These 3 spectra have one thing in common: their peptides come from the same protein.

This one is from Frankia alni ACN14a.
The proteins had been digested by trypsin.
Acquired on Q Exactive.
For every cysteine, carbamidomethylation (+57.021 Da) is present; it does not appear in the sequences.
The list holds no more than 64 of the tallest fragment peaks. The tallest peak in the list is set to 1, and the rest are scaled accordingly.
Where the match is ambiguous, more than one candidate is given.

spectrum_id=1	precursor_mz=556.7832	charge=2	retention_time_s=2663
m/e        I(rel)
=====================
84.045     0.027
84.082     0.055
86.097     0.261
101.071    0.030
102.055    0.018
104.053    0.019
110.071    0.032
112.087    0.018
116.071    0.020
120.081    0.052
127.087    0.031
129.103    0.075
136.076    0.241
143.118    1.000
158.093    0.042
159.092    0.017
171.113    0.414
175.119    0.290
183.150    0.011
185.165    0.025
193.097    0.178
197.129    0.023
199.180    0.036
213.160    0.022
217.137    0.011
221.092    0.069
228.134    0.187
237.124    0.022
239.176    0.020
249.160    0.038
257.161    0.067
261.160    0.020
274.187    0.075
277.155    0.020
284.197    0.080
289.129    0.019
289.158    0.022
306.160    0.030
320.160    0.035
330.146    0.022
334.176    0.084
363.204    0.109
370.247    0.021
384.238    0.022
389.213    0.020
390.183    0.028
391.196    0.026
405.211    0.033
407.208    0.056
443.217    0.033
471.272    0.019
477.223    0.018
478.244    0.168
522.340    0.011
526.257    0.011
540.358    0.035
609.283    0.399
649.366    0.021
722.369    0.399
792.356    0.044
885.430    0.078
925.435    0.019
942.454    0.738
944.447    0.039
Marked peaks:
175.119 → y1
306.160 → y2
407.208 → y3
478.244 → y4
609.283 → y5
722.369 → y6
885.430 → y7
443.217 → y7 2+
942.454 → y8
171.113 → b2
228.134 → b3
391.196 → b4
158.093 → y1-NH3
289.129 → y2-NH3
390.183 → y3-NH3
925.435 → y8-NH3
143.118 → a2
363.204 → a4
193.097 → internal-GY-CO
221.092 → internal-GY
249.160 → internal-YL-CO
277.155 → internal-YL
320.160 → internal-VGY
334.176 → internal-GYL
86.097 → imm(L/I)
104.053 → imm(M)
112.087 → imm(R-NH3)
136.076 → imm(Y)
Proposed peptide: AVGYLMATMR
Est. probability: 99%
Other possibilities: none close

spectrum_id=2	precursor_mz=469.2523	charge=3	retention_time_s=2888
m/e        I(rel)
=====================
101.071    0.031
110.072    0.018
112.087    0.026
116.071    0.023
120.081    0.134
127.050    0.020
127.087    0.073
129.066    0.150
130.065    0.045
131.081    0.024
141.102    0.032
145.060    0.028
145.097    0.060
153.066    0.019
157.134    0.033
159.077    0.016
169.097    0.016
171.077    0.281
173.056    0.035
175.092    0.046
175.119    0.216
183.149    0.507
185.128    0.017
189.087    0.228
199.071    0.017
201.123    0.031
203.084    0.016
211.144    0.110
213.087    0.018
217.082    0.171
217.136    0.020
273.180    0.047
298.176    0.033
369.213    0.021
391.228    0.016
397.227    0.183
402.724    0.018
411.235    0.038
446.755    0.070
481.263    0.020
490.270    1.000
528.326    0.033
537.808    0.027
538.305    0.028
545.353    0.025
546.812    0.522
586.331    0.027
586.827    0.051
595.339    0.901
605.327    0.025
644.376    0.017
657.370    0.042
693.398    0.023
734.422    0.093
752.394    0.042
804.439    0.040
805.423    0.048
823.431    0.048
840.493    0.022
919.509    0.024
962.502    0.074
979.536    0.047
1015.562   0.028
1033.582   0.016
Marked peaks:
175.119 → y1
545.353 → y4
273.180 → y4 2+
411.235 → y6 2+
446.755 → y7 2+
979.536 → y8
490.270 → y8 2+
546.812 → y9 2+
595.339 → y10 2+
397.227 → y10 3+
217.082 → b2
528.326 → y4-NH3
657.370 → y5-NH3
804.439 → y6-NH3
402.724 → y6-NH3 2+
962.502 → y8-NH3
481.263 → y8-H2O 2+
537.808 → y9-H2O 2+
586.331 → y10-H2O 2+
586.827 → y10-NH3 2+
199.071 → b2-H2O
189.087 → a2
131.081 → internal-SA-CO
159.077 → internal-SA
183.149 → internal-PI-CO
201.123 → internal-IS
211.144 → internal-PI
213.087 → internal-DP
298.176 → internal-PIS
369.213 → internal-PISA
112.087 → imm(R-NH3)
120.081 → imm(F)
538.305 → y9-H2O 2+ isotope
Proposed peptide: TDPISAFETLRR
Est. probability: 99%
Other possibilities: none close

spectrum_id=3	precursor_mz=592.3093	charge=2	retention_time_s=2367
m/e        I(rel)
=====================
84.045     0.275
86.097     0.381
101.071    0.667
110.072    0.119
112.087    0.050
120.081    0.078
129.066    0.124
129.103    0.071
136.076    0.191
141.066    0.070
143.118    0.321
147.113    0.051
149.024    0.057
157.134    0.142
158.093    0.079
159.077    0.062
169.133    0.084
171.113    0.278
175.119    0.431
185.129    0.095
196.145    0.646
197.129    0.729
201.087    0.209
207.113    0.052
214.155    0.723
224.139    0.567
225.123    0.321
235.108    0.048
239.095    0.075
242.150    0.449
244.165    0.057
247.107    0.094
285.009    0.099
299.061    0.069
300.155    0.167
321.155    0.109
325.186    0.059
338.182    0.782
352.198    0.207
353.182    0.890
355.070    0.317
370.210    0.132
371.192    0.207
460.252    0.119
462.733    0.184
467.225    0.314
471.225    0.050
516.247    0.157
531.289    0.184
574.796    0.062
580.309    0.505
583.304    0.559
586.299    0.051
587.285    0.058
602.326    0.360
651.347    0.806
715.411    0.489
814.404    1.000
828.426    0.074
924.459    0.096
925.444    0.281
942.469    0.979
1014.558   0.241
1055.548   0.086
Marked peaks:
175.119 → y1
338.182 → y2
467.225 → y3
580.309 → y4
651.347 → y5
814.404 → y6
942.469 → y7
1055.548 → y8
242.150 → b2
370.210 → b3
158.093 → y1-NH3
321.155 → y2-NH3
924.459 → y7-H2O
925.444 → y7-NH3
462.733 → y7-H2O 2+
224.139 → b2-H2O
225.123 → b2-NH3
352.198 → b3-H2O
353.182 → b3-NH3
516.247 → b4-NH3
586.299 → b5-H2O
587.285 → b5-NH3
828.426 → b7-H2O
101.071 → a1
214.155 → a2
583.304 → precursor-H2O 2+
157.134 → internal-AL-CO
185.129 → internal-AL
207.113 → internal-YA-CO
235.108 → internal-YA
84.045 → imm(E-H2O)
86.097 → imm(L/I)
112.087 → imm(R-NH3)
136.076 → imm(Y)
Proposed peptide: QLQYALEYR
Est. probability: 99%
Other possibilities: none close
Likely also present: AVAEVIAAGVER/2 at m/z 592.84, with b2 171.113, b4 371.192, y4 460.252, y5 531.289, y6 602.326, y7 715.411, y10 1014.558

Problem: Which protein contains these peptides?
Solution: Transcriptional activator protein traR (FRAAL6620, Q0RBE3).

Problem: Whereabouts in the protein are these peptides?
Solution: QLQYALEYR (176-184), AVGYLMATMR (190-199), TDPISAFETLRR (200-211).

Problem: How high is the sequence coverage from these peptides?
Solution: covered=31; length=234 residues; coverage=13%